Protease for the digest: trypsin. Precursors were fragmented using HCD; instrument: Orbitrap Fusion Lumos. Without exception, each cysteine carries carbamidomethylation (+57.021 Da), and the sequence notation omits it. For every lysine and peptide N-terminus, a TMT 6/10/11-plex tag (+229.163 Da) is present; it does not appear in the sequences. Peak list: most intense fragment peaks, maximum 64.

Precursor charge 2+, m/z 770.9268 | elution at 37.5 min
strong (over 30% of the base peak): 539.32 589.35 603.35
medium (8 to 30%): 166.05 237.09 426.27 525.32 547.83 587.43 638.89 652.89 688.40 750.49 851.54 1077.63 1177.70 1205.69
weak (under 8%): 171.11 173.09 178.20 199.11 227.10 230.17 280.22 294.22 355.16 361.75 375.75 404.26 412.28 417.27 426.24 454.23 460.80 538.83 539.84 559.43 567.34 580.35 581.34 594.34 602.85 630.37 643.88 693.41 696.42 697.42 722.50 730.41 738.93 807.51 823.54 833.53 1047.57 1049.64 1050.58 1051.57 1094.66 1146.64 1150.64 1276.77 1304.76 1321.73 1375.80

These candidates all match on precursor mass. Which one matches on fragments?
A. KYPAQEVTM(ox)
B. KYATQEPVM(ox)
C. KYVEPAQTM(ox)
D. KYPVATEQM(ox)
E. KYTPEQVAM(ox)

E, peptide KYTPEQVAM(ox). The b and y ion matches total 5 for A, 5 for B, 5 for C, 5 for D and 13 for E.

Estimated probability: 0.99
Matched peaks: 166.05: y1+ | 171.11: VA internal | 173.09: y2-CH4SO+ | 199.11: TP internal | 227.10: PE internal | 230.17: intact tag | 237.09: y2+ | 355.16: PEQ internal | 454.23: PEQV internal | 539.32: b5++ | 559.43: a1+ | 587.43: b1+ | 594.34: b6-H2O++ | 603.35: b6++ | 643.88: b7-H2O++ | 652.89: b7++ | 688.40: b8++ | 722.50: a2+ | 738.93: p-CH4SO++ | 750.49: b2+ | 823.54: a3+ | 833.53: b3-H2O+ | 851.54: b3+ | 1049.64: a5+ | 1077.63: b5+ | 1177.70: a6+ | 1205.69: b6+ | 1276.77: a7+ | 1304.76: b7+ | 1375.80: b8+